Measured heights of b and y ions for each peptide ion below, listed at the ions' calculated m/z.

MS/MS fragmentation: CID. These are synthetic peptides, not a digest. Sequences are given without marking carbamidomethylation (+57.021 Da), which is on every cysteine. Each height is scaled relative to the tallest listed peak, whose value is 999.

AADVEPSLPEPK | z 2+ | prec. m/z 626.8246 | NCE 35
244.166 27 y2
258.108 70 b3
335.692 1 y6^2
357.177 89 b4
373.208 3 y3
384.219 7 y7^2
448.740 9 y8^2
470.261 151 y4
486.219 484 b5
498.274 4 y9^2
555.787 64 y10^2
583.272 26 b6
583.345 26 y5
591.306 8 y11^2
670.304 27 b7
670.377 27 y6
767.430 999 y7
783.388 130 b8
880.441 5 b9
896.472 376 y8
995.541 63 y9
1009.484 68 b10
1106.536 3 b11
1110.568 43 y10

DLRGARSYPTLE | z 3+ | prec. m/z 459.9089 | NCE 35
148.060 65 y1
193.113 1 b3^2
229.118 2 b2
257.143 1 b5^2
261.145 31 y2
335.193 1 b6^2
362.192 1 y3
378.709 5 b7^2
385.219 3 b3
433.224 2 y7^2
442.241 21 b4
459.245 1 y4
460.241 1 b8^2
497.254 1 y9^2
508.767 3 b9^2
513.278 1 b5
559.291 100 b10^2
575.304 3 y10^2
615.833 999 b11^2
622.308 1 y5
631.846 1 y11^2
669.379 1 b6
709.340 1 y6
756.411 1 b7
1016.527 1 b9

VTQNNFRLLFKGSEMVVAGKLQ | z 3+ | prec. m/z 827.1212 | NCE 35
260.160 79 y2
329.182 23 b3
357.729 7 y7^2
388.255 87 y3
423.249 42 y8^2
443.225 25 b4
445.277 165 y4
487.264 90 b8^2
516.314 124 y5
531.287 11 y10^2
557.268 68 b5
559.797 16 y11^2
615.382 209 y6
617.341 65 b10^2
623.845 61 y12^2
681.388 135 b11^2
697.379 149 y13^2
704.336 173 b6
709.899 204 b12^2
714.451 265 y7
753.921 733 y14^2
810.463 198 y15^2
817.936 126 b14^2
845.491 222 y8
860.437 117 b7
883.456 263 b15^2
932.991 362 b16^2
973.521 194 b8
974.534 162 y9
982.525 271 b17^2
1018.043 429 b18^2
1019.069 151 y18^2
1046.554 217 b19^2
1061.566 127 y10
1086.605 296 b9
1110.602 893 b20^2
1118.587 999 y11
1140.120 84 y20^2
1167.144 915 b21^2
1190.644 26 y21^2
1233.674 430 b10
1246.682 69 y12
1361.769 96 b11
1393.751 22 y13
1418.790 11 b12
1506.835 37 y14

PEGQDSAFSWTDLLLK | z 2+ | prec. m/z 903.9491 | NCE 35
260.197 34 y2
284.124 70 b3
373.281 102 y3
412.183 225 b4
486.365 241 y4
488.279 13 y8^2
527.210 627 b5
597.332 30 y10^2
601.392 132 y5
614.242 79 b6
685.279 141 b7
698.361 31 y12^2
702.440 327 y6
762.391 8 y13^2
790.901 75 y14^2
832.347 240 b8
855.423 27 y15^2
888.519 352 y7
919.379 57 b9
975.551 999 y8
1105.458 77 b10
1122.619 953 y9
1193.656 473 y10
1206.506 41 b11
1280.688 849 y11
1321.533 364 b12
1395.715 348 y12
1434.617 130 b13
1523.774 38 y13
1547.701 112 b14
1580.796 272 y14
1660.785 56 b15
1709.838 14 y15

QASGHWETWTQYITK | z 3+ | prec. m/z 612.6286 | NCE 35
181.126 12 y3^2
200.103 19 b2
241.111 6 b5^2
248.160 189 y2
287.135 27 b3
326.687 49 y5^2
334.151 21 b6^2
344.156 5 b4
361.245 94 y3
377.211 145 y6^2
398.672 59 b7^2
449.196 39 b8^2
470.250 290 y7^2
481.215 107 b5
520.774 202 y8^2
524.308 561 y4
542.236 116 b9^2
585.295 135 y9^2
592.760 42 b10^2
652.366 418 y5
667.295 39 b6
678.335 315 y10^2
738.321 44 b12^2
753.414 999 y6
794.863 33 b13^2
796.337 39 b7
818.891 266 y13^2
845.386 77 b14^2
854.410 146 y14^2
897.385 45 b8
939.493 343 y7
1040.541 293 y8
1169.584 71 y9
1312.571 3 b11
1355.663 3 y10
1475.634 6 b12